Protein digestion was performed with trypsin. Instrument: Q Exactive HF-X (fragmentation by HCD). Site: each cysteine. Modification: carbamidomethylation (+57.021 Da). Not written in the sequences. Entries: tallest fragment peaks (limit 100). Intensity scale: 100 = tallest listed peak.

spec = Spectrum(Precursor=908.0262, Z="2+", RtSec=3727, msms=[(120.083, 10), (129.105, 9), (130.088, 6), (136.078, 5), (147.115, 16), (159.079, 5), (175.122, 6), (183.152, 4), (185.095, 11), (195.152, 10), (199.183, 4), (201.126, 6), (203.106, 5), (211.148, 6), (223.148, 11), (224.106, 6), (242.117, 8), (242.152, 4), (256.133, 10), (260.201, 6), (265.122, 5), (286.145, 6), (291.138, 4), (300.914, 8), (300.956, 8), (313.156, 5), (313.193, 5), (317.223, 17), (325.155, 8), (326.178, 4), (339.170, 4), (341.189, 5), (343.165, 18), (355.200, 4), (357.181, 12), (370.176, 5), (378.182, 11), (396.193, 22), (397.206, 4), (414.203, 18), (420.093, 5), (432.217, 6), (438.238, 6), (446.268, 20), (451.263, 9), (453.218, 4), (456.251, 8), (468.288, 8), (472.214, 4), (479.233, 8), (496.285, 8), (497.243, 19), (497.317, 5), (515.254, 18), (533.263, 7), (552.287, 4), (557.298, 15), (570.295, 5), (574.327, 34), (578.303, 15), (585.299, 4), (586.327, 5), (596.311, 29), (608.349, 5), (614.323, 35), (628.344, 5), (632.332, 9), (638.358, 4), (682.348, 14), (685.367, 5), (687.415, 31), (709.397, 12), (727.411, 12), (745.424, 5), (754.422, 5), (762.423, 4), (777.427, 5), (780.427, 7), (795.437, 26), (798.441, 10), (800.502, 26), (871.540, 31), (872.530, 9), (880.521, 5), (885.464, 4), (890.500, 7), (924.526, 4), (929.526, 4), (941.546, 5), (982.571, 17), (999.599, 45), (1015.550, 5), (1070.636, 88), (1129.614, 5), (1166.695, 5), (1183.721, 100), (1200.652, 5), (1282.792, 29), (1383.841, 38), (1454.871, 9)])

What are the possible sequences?
GTTTATVLAQALIQEGLK (very strong)

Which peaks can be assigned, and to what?
y11: 1183.721
y10: 1070.636
y9: 999.599
y13: 1383.841
b7-H2O: 614.323
y5: 574.327
y8: 871.540
y6: 687.415
y12: 1282.792
y7: 800.502
y4: 446.268
b4-H2O: 343.165
b6-H2O: 515.254
b5-H2O: 414.203
y3: 317.223
y9-NH3: 982.571
y1: 147.115
y5-NH3: 557.298
b8-H2O: 727.411
internal TT-H2O: 185.095
b9-H2O: 798.441
y14: 1454.871
y1-H2O: 129.105
b7: 632.332
b3-H2O: 242.117
b6: 533.263
b5: 432.217
y1-NH3: 130.088
y2: 260.201
internal TV: 201.126
b11: 1015.550
internal TT: 203.106
b8: 745.424
y11-NH3: 1166.695
b2: 159.079
internal LAQ: 313.193
internal IQ: 242.152

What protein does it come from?
Chaperonin GroEL (groL, A0A1D2LTB7, Brochothrix thermosphacta), residues 87 to 104.